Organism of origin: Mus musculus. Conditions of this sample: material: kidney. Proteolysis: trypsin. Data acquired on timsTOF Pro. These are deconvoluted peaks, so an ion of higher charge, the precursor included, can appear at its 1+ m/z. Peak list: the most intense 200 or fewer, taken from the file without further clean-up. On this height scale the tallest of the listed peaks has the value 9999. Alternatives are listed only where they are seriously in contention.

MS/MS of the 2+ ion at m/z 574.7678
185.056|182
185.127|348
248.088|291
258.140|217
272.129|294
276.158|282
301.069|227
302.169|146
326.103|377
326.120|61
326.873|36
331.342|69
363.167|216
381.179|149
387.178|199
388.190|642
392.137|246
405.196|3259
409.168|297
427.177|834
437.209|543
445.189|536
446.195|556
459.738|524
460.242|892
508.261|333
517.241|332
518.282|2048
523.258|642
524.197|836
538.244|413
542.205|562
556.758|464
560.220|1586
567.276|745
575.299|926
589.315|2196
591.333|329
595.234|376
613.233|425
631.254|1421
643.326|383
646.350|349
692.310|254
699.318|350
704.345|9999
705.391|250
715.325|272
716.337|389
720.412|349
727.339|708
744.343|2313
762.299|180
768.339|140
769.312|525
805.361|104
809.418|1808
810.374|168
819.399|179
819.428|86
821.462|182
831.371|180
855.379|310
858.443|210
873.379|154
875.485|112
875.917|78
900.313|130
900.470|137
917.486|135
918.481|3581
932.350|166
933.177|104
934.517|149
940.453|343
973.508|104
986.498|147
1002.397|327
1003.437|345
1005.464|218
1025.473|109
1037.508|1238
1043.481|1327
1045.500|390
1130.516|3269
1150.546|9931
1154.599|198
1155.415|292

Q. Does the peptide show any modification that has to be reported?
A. Yes. To report: hydroxyisobutyrylation on K3.

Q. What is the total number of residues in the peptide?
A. A total of 9 residues.

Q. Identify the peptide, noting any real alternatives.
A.
* DDK(+86.04)DAIEEK, fairly confident, 90%

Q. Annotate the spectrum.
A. 704.345 (y6+) | 918.481 (y7+) | 405.196 (y3+) | 744.343 (b6+) | 589.315 (y5+) | 518.282 (y4+) | 560.220 (b4+) | 631.254 (b5+) | 427.177 (b3-H2O+) | 542.205 (b4-H2O+) | 445.189 (b3+) | 459.738 (y7++) | 613.233 (b5-H2O+) | 185.127 (internal-AI) | 508.261 (y8-H2O++) | 855.379 (b7-H2O+) | 276.158 (y2+) | 258.140 (y2-H2O+) | 873.379 (b7+) | 900.470 (y7-H2O+)